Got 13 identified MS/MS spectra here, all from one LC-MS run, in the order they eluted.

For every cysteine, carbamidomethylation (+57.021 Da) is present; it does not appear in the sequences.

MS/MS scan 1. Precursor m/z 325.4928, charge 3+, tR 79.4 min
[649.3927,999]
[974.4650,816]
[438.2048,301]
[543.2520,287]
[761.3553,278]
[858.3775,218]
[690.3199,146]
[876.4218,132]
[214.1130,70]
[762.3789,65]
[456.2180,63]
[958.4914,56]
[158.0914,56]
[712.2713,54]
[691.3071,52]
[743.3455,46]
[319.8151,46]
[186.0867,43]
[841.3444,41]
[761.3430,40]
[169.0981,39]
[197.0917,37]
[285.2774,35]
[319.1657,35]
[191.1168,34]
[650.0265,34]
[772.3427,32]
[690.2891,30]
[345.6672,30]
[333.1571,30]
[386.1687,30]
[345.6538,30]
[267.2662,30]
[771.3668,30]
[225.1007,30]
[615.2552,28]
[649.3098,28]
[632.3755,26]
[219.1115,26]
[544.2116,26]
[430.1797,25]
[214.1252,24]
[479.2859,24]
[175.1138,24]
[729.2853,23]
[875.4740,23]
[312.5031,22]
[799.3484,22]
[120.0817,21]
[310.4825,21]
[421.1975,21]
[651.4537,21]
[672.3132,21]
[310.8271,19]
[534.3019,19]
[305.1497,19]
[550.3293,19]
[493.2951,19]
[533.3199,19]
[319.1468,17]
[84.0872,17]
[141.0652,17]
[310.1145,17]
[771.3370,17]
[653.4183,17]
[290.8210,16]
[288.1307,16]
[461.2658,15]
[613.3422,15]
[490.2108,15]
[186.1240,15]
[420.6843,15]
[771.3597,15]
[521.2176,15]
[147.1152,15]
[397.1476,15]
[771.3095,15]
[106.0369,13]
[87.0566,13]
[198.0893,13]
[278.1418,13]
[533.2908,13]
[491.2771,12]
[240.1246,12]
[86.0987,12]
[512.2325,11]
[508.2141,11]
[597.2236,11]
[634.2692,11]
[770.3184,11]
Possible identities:
1. VNAFSHGDK 99%
Elemental formula: C42H63N13O14
Peak assignments: {"974.47": "parent", "438.20": "y8++", "543.25": "y5", "761.36": "y7", "858.38": "y8-NH3", "690.32": "y6", "456.22": "y4", "743.35": "y7-H2O", "319.82": "parent-NH3+++", "197.09": "b2-NH3", "319.17": "y3", "345.67": "y6++", "333.16": "int NAF", "120.08": "imm F", "672.31": "y6-H2O", "310.11": "int HGD", "186.12": "a2", "147.12": "y1", "397.15": "int SHGD", "87.06": "imm N"}

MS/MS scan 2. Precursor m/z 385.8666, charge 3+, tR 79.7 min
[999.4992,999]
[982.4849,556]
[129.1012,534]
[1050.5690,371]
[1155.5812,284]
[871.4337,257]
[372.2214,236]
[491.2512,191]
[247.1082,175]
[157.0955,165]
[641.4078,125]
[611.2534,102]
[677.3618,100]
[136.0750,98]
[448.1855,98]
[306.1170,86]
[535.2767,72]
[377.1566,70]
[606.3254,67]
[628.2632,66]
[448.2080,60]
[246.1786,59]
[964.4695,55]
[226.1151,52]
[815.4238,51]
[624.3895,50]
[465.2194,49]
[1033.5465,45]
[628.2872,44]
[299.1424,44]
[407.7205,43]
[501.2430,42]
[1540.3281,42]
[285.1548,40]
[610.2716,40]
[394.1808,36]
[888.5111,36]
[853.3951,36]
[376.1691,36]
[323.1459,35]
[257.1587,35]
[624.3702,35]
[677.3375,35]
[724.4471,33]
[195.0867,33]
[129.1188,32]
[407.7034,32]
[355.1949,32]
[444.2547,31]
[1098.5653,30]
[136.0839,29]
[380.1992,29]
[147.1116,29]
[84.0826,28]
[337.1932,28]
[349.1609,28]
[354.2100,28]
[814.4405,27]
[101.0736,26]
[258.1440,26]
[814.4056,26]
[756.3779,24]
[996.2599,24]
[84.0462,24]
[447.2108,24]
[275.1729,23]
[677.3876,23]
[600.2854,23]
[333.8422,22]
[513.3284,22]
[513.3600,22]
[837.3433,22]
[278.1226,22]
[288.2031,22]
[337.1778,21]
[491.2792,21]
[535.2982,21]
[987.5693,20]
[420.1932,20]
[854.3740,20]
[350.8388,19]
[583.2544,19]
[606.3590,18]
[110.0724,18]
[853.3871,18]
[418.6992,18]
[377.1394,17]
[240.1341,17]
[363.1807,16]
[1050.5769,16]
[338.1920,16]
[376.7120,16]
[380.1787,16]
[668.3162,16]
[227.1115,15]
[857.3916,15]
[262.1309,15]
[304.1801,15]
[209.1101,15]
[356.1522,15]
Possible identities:
1. GVQGHAAYPQK 99%
Elemental formula: C51H78N16O15
Peak assignments: {"999.50": "y9", "982.48": "y9-NH3", "129.10": "a2", "1155.58": "parent", "871.43": "y8", "372.22": "y3", "157.10": "b2", "677.36": "y6", "136.08": "imm Y", "606.33": "y5", "407.72": "y7++", "285.15": "b3", "394.18": "int QGHA", "323.15": "int QGH", "257.16": "a3", "195.09": "int GH", "355.19": "y3-NH3", "1098.57": "y10", "380.20": "parent-NH3+++", "147.11": "y1", "354.21": "y3-H2O", "258.14": "y2-NH3", "814.41": "y7", "275.17": "y2", "110.07": "imm H"}

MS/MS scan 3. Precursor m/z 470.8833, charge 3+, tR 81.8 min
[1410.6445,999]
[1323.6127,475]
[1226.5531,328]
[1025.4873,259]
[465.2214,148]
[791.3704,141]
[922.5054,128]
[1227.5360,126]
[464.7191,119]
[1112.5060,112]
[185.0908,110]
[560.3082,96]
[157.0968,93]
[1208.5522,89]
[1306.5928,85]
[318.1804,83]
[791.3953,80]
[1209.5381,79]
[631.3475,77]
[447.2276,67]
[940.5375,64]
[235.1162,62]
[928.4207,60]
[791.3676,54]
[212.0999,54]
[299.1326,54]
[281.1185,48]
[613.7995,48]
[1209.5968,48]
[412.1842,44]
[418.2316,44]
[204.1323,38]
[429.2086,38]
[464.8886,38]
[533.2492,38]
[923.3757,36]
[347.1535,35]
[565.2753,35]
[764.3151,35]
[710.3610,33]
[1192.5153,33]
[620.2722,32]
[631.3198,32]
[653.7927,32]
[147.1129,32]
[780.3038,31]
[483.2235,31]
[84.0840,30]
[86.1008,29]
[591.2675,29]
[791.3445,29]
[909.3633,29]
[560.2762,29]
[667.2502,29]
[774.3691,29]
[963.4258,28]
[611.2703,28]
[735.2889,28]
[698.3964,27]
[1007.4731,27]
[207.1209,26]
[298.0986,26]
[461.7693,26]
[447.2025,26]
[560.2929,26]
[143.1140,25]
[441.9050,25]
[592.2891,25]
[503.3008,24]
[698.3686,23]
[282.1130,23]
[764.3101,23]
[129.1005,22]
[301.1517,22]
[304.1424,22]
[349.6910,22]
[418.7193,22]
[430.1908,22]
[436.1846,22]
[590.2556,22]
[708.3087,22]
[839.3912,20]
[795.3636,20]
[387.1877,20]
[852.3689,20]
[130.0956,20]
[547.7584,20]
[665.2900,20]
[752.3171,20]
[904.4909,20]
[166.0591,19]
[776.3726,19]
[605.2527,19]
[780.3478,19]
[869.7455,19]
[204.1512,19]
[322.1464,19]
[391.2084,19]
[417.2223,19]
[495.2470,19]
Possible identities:
1. SPNSPHCAIENGK 99%
Elemental formula: C57H91N19O21S
Peak assignments: {"1410.64": "parent", "1323.61": "y12", "1226.55": "y11", "1025.49": "y9", "791.37": "y7", "464.72": "y8++", "1112.51": "y10", "185.09": "b2", "560.31": "y5", "157.10": "a2", "1208.55": "y11-H2O", "1306.59": "y12-NH3", "318.18": "y3", "1209.54": "y11-NH3", "631.35": "y6", "447.23": "y4", "928.42": "y8", "299.13": "b3", "204.13": "y2", "429.21": "y4-H2O", "464.89": "parent-H2O+++", "533.25": "int PNSPH", "620.27": "b6", "653.79": "y12-NH3++", "147.11": "y1", "780.30": "b7", "483.22": "b5", "1007.47": "y9-H2O", "298.10": "int HC", "282.11": "b3-NH3", "129.10": "y1-H2O", "301.15": "y3-NH3", "430.19": "y4-NH3", "708.31": "int PHCAIE", "387.19": "y7-H2O++", "547.76": "y10-H2O++", "752.32": "a7"}

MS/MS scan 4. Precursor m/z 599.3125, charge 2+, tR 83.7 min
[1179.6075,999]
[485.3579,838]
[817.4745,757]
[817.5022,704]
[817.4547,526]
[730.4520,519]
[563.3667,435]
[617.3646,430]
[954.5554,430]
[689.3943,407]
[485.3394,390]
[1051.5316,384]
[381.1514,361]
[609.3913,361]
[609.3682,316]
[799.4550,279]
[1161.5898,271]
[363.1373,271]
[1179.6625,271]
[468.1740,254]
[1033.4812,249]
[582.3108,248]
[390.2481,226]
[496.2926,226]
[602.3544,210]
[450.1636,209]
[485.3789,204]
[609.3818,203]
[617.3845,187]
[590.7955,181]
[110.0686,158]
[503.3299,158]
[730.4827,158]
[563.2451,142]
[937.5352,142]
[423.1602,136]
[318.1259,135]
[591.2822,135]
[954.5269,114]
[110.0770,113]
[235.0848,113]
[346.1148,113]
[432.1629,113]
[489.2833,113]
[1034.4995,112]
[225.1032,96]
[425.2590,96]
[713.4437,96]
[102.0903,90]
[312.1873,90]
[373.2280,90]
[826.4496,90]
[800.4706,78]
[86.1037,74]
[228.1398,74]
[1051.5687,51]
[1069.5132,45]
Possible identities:
1. ENHSINISRK 90%
Elemental formula: C49H84N18O17
Peak assignments: {"817.50": "y7", "730.45": "y6", "617.36": "y5", "954.56": "y8", "1051.53": "b9", "381.15": "b3", "363.14": "b3-H2O", "390.25": "y3", "590.80": "parent-NH3++", "110.07": "imm H", "503.33": "y4", "937.54": "y8-NH3", "1034.50": "b9-NH3", "713.44": "y6-NH3", "800.47": "y7-NH3", "1051.57": "y9-NH3"}

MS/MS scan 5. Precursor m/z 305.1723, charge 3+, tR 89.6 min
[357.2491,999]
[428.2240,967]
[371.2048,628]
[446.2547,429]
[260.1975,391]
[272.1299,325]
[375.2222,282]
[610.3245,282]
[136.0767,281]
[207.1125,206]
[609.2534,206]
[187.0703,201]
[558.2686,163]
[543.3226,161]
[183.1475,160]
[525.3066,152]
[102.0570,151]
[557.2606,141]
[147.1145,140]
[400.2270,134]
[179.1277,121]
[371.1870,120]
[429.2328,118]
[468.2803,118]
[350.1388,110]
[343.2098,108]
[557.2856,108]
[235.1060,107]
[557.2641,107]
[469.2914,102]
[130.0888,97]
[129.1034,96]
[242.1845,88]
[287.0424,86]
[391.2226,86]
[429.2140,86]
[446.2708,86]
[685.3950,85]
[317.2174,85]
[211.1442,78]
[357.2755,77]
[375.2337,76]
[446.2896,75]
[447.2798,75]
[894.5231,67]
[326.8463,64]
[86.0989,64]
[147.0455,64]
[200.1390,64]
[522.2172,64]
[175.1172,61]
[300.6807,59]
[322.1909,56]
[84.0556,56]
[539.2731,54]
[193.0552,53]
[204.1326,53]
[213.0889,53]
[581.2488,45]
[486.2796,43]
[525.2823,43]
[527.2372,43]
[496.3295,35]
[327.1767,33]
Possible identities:
1. RDVGEPLK 99%
Elemental formula: C39H68N12O13
Peak assignments: {"357.25": "y3", "428.22": "b4", "371.20": "b3", "260.20": "y2", "272.13": "b2", "187.07": "int GE", "543.32": "y5", "183.15": "int PL-CO", "525.31": "y5-H2O", "147.11": "y1", "400.23": "a4", "179.13": "y3++", "468.28": "y4-H2O", "343.21": "a3", "557.26": "b5", "130.09": "y1-NH3", "129.10": "y1-H2O", "242.18": "y2-H2O", "211.14": "int PL", "86.10": "imm L/I"}

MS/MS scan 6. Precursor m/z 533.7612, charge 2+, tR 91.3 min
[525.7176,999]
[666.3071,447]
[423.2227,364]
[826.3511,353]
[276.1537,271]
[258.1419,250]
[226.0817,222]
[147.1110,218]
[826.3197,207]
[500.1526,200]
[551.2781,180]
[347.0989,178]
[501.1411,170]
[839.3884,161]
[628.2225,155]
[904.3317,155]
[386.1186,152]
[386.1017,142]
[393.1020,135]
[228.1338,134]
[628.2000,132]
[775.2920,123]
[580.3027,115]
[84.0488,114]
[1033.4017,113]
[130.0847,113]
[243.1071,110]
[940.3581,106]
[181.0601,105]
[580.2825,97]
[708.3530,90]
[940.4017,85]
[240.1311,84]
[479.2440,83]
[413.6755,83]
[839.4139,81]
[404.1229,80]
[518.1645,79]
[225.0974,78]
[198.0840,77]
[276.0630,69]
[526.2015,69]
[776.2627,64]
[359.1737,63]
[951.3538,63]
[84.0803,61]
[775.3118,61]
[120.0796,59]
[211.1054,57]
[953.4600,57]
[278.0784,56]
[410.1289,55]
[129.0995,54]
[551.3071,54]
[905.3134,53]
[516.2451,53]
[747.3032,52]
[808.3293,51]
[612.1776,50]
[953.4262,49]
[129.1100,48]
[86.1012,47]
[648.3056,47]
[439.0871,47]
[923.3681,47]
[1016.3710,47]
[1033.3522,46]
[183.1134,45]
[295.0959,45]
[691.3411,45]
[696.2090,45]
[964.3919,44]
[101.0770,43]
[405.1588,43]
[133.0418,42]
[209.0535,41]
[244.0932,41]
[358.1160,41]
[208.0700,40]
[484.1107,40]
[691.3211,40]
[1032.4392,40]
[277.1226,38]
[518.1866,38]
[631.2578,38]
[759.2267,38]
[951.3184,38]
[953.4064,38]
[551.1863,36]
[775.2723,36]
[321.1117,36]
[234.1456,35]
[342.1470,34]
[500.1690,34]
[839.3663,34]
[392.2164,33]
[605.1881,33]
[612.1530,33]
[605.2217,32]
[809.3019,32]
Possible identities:
1. LNMQTSSASK 90%
Elemental formula: C42H75N13O17S
Peak assignments: {"147.11": "y1", "839.39": "y8", "228.13": "b2", "580.30": "y6", "130.08": "y1-NH3", "708.35": "y7", "240.13": "y5++", "479.24": "y5", "359.17": "b3", "84.08": "imm K-NH3", "211.11": "b2-NH3", "953.43": "y9", "691.32": "y7-NH3", "234.15": "y2", "342.15": "b3-NH3", "392.22": "y4"}
Further peaks fit a co-eluting peptide: QNCDQFEK (2+, m/z 534.72): b2 243.11, y2 276.15, y3 423.22, b4 518.16, y4 551.28, y5 666.31

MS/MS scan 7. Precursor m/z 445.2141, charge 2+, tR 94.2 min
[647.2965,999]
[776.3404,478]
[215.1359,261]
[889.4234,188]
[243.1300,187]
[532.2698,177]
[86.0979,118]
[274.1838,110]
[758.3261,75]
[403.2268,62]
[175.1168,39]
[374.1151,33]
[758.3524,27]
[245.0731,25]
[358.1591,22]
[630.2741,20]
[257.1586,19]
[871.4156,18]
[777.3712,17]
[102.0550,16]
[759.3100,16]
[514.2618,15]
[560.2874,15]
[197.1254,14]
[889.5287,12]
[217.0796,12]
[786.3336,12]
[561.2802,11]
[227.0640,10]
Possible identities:
1. LEDEEVR 99%
Elemental formula: C36H60N10O16
Peak assignments: {"647.30": "y5", "776.34": "y6", "215.14": "a2", "889.42": "parent", "243.13": "b2", "532.27": "y4", "86.10": "imm L/I", "274.18": "y2", "758.33": "y6-H2O", "403.23": "y3", "175.12": "y1", "374.12": "int EDE", "245.07": "int ED", "358.16": "b3", "630.27": "y5-NH3", "257.16": "y2-NH3", "102.06": "imm E", "759.31": "y6-NH3", "514.26": "y4-H2O", "217.08": "int ED-CO", "227.06": "int ED-H2O"}

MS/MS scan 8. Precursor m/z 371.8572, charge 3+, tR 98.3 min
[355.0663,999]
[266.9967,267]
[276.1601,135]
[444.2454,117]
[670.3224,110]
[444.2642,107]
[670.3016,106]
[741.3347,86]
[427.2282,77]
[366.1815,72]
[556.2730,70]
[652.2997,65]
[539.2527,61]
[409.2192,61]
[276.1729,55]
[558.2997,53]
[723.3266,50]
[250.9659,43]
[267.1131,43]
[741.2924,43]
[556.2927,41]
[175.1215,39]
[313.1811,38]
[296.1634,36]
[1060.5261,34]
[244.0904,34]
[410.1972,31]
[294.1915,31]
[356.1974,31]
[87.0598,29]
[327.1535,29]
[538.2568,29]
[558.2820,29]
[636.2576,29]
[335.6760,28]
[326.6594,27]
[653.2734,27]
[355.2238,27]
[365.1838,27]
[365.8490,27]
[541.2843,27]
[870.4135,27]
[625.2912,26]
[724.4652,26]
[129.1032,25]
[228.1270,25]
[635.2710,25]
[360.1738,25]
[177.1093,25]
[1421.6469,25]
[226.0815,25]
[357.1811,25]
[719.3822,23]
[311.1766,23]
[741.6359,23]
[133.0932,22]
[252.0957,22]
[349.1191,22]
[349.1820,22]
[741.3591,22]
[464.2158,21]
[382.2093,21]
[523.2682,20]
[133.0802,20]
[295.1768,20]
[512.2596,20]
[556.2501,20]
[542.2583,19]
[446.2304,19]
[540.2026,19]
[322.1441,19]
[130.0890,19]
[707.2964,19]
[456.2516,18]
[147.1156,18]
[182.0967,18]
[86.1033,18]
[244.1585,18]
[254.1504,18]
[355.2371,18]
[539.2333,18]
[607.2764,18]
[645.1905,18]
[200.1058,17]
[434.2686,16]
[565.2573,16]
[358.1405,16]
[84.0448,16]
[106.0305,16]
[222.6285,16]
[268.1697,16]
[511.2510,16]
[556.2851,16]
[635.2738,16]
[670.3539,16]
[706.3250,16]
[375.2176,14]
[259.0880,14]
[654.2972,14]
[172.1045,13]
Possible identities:
1. QALNENAPTR 99%
Elemental formula: C45H76N16O17
Peak assignments: {"670.32": "b6", "444.26": "y4", "427.23": "b4", "366.18": "parent-NH3+++", "556.27": "b5", "652.30": "b6-H2O", "539.25": "b5-NH3", "409.22": "b4-H2O", "558.30": "y5", "175.12": "y1", "313.18": "b3", "296.16": "b3-NH3", "410.20": "b4-NH3", "356.20": "y3-NH3", "538.26": "b5-H2O", "365.85": "parent-H2O+++", "357.18": "int LNE", "741.36": "b7", "295.18": "b3-H2O", "200.11": "b2", "358.14": "int NEN", "84.04": "imm E-H2O", "222.63": "y4++"}

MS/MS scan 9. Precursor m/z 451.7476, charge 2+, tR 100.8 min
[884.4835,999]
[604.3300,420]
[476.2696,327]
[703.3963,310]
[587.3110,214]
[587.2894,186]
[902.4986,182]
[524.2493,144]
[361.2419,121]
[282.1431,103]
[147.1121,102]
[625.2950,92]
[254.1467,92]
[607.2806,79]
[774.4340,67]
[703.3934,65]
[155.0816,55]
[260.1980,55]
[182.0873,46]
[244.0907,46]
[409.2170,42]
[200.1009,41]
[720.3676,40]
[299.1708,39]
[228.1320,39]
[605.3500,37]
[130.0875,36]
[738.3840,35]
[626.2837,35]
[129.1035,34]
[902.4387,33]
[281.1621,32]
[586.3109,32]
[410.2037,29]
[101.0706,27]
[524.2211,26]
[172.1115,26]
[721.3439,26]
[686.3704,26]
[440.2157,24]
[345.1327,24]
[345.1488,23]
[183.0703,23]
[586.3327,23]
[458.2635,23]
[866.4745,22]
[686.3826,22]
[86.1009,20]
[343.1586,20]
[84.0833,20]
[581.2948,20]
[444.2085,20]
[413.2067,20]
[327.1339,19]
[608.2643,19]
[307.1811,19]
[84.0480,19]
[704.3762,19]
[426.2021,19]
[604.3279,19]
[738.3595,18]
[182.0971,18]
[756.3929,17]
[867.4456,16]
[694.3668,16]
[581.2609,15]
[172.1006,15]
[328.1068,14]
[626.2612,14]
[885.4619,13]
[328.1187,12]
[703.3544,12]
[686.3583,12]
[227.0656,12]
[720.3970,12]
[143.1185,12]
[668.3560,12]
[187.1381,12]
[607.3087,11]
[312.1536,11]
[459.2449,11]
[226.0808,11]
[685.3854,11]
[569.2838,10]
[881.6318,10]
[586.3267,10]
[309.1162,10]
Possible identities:
1. QAVQDTIK 99%
Elemental formula: C38H67N11O14
Peak assignments: {"604.33": "y5", "476.27": "y4", "703.40": "y6", "587.31": "y5-NH3", "524.25": "b5-H2O", "361.24": "y3", "282.14": "b3-NH3", "147.11": "y1", "625.30": "b6-H2O", "774.43": "y7", "260.20": "y2", "244.09": "int QD", "409.22": "b4-H2O", "200.10": "b2", "299.17": "b3", "228.13": "int VQ", "130.09": "y1-NH3", "738.38": "b7-H2O", "626.28": "b6-NH3", "129.10": "y1-H2O", "281.16": "b3-H2O", "410.20": "b4-NH3", "101.07": "a1", "686.37": "y6-NH3", "458.26": "y4-H2O", "343.16": "int VQD", "444.21": "int VQDT", "756.39": "b7", "459.24": "y4-NH3", "685.39": "y6-H2O", "586.33": "y5-H2O"}

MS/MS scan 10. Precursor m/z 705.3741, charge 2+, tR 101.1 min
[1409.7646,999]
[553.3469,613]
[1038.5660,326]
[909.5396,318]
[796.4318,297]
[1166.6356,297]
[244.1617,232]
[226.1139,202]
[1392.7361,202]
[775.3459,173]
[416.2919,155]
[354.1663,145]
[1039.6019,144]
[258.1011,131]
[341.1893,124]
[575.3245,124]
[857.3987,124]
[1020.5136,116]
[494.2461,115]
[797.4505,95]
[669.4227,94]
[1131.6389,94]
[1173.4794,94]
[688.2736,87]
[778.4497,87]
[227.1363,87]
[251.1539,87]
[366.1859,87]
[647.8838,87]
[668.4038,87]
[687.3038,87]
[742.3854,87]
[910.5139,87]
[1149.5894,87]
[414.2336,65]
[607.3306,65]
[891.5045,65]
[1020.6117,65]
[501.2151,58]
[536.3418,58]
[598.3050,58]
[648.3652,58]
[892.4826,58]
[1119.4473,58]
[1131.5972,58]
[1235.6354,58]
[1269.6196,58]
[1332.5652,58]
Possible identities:
1. DKQEIQDHLKR 99%
Elemental formula: C59H100N20O20
Peak assignments: {"553.35": "y4", "1038.57": "y8", "909.54": "y7", "796.43": "y6", "1166.64": "y9", "416.29": "y3", "857.40": "b7", "742.39": "b6", "1149.59": "y9-NH3", "891.50": "y7-H2O", "892.48": "y7-NH3", "1235.64": "b10"}

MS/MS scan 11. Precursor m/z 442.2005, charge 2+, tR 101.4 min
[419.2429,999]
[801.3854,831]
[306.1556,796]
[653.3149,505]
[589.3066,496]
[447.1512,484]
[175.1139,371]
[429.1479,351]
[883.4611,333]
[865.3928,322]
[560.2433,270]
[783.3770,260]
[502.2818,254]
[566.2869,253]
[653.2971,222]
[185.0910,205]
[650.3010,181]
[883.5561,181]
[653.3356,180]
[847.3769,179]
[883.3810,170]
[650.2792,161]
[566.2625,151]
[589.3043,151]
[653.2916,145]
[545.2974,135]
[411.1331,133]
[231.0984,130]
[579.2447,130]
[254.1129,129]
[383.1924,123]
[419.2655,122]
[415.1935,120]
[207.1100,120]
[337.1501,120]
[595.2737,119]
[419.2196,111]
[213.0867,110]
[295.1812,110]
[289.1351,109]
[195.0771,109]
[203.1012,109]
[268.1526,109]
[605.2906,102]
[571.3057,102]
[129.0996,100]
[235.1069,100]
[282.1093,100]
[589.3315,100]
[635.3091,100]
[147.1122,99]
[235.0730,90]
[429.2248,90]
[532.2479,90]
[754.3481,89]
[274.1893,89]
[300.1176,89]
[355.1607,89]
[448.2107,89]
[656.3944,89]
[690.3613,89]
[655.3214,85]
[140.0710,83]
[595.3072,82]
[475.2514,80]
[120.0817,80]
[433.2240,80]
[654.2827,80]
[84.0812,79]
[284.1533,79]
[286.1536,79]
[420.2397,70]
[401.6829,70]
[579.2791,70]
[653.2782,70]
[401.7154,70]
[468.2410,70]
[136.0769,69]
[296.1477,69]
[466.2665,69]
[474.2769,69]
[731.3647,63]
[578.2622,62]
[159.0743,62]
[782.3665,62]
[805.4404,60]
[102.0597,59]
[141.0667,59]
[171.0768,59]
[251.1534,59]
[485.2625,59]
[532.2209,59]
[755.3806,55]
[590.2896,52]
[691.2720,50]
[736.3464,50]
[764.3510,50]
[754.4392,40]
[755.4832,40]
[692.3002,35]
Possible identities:
1. ETSM[Oxidation]LMR 99%
Elemental formula: C34H62N10O13S2
Peak assignments: {"419.24": "y3", "306.16": "y2", "653.31": "y5", "447.15": "b4-H2O", "560.24": "b5-H2O", "502.28": "y4-CH4SO", "566.29": "y4", "231.10": "b2", "213.09": "b2-H2O", "289.14": "y2-NH3", "203.10": "a2", "635.31": "y5-H2O", "754.35": "y6", "300.12": "b3-H2O", "690.36": "y6-CH4SO", "691.27": "b6-H2O", "736.35": "y6-H2O"}

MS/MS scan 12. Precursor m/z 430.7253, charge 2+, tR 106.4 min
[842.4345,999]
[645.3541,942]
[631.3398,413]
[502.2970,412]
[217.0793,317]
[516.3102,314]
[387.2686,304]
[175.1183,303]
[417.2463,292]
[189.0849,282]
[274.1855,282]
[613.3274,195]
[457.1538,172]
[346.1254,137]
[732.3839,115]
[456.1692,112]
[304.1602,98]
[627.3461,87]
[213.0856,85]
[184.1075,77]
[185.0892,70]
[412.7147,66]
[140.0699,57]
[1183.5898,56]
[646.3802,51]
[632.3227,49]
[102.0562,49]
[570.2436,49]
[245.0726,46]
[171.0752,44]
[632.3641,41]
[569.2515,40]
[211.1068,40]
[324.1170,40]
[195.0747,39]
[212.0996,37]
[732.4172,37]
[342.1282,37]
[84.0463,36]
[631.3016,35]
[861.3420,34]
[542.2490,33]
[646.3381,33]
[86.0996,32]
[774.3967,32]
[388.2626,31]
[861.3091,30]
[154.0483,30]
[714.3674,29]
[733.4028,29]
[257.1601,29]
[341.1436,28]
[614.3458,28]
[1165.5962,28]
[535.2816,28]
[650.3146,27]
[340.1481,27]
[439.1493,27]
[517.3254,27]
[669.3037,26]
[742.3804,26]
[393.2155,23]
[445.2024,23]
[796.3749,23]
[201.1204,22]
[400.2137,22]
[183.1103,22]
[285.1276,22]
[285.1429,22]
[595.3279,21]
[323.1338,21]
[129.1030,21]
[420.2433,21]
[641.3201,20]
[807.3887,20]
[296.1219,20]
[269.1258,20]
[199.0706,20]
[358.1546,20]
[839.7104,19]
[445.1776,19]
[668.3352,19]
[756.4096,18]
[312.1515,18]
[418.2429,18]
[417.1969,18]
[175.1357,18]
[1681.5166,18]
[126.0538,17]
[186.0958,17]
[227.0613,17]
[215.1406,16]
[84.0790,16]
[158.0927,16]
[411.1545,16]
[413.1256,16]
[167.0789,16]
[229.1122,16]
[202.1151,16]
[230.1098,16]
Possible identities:
1. QTEDLVR 99%
Elemental formula: C35H61N11O14
Peak assignments: {"631.34": "y5", "502.30": "y4", "387.27": "y3", "175.12": "y1", "274.19": "y2", "613.33": "y5-H2O", "457.15": "b4-NH3", "732.38": "y6", "456.17": "b4-H2O", "213.09": "b2-NH3", "570.24": "b5-NH3", "569.25": "b5-H2O", "212.10": "b2-H2O", "342.13": "b3-NH3", "714.37": "y6-H2O", "257.16": "y2-NH3", "341.14": "b3-H2O", "669.30": "b6-NH3", "158.09": "y1-NH3", "202.12": "a2", "230.11": "b2"}

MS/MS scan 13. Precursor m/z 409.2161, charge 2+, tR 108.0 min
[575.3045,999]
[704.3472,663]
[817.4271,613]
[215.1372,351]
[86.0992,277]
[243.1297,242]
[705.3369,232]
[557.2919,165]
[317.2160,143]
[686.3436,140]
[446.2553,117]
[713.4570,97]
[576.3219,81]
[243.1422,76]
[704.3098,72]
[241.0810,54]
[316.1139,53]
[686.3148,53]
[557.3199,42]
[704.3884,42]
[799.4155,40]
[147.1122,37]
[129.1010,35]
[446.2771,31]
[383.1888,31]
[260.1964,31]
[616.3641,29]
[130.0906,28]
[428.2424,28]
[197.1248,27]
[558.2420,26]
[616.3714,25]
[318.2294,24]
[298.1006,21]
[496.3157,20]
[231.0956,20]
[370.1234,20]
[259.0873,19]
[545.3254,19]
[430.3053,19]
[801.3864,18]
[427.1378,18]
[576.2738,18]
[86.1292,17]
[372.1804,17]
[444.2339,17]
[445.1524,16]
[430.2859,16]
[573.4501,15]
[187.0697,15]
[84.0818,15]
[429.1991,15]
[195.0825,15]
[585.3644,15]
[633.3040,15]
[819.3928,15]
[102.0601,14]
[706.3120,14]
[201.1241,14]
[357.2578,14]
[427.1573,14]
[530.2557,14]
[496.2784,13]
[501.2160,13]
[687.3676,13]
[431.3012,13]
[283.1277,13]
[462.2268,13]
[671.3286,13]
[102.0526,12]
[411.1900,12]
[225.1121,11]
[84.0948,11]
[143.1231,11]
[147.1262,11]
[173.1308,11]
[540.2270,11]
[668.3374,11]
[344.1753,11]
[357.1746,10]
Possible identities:
1. LEEEGLK 99%
Elemental formula: C35H60N8O14
Peak assignments: {"575.30": "y5", "704.35": "y6", "817.43": "parent", "215.14": "a2", "86.10": "imm L/I", "243.13": "b2", "557.29": "y5-H2O", "317.22": "y3", "686.34": "y6-H2O", "446.26": "y4", "316.11": "int EEG", "147.11": "y1", "129.10": "y1-H2O", "260.20": "y2", "428.24": "y4-H2O", "558.24": "b5", "298.10": "int EEG-H2O", "372.18": "b3", "445.15": "int EEEG", "187.07": "int EG", "84.08": "imm K-NH3", "429.20": "int EEGL", "501.22": "b4", "671.33": "b6", "540.23": "b5-H2O", "344.18": "a3"}

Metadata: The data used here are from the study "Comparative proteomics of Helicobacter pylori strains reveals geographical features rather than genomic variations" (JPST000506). Peptides were generated by digestion with trypsin.